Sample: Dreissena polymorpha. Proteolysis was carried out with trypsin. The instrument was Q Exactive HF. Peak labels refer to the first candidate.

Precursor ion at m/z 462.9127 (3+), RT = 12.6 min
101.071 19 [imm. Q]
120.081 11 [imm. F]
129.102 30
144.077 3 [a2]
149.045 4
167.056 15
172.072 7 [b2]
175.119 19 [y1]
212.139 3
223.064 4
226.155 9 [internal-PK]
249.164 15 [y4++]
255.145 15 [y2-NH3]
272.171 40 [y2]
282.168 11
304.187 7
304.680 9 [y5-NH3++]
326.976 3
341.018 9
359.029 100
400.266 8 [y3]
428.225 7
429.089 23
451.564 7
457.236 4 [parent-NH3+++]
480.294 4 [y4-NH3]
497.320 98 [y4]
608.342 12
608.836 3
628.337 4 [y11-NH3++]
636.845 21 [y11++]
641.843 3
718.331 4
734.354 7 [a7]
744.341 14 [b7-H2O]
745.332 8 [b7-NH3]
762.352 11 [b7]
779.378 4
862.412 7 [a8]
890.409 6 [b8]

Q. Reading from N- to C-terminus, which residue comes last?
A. Residue: arginine (R).

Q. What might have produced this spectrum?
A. NGFREGTQPKPR
Match confidence: very strong

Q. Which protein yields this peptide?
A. Ribosomal protein L37 (DPMN_084408, A0A9D3YDS1), residues 76 to 87.

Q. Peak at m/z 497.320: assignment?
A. What appears at m/z 497.320 is y4, namely the last 4 residues (PKPR), charge 1+.

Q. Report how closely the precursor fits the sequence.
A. The calculated m/z is 462.9127, so the error is -0.1 ppm.